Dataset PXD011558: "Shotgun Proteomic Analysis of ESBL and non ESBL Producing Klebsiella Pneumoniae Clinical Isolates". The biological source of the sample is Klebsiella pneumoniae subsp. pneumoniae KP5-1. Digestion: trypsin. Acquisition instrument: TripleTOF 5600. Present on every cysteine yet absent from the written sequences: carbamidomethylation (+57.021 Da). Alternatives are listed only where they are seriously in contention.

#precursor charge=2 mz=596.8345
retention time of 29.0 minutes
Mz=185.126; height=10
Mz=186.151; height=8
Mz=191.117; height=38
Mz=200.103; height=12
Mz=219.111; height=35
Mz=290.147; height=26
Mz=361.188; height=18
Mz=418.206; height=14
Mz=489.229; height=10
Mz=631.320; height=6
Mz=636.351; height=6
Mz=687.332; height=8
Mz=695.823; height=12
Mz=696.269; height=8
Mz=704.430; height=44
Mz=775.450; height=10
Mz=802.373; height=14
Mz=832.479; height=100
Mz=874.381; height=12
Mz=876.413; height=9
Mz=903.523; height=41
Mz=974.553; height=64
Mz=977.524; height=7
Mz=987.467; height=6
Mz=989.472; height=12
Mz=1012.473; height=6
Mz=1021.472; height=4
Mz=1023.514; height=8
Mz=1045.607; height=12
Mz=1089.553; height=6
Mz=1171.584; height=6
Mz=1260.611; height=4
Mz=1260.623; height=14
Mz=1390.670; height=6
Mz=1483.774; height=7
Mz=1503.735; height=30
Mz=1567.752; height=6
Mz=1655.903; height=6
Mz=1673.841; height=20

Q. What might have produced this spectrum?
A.
  FAAAGAPVTFIK, probability 99%

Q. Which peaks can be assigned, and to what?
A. 832.479 (y8), 974.553 (y10), 704.430 (y6), 903.523 (y9), 191.117 (a2), 219.111 (b2), 290.147 (b3), 361.188 (b4), 418.206 (b5), 1045.607 (y11), 200.103 (internal AAG), 775.450 (y7), 489.229 (b6)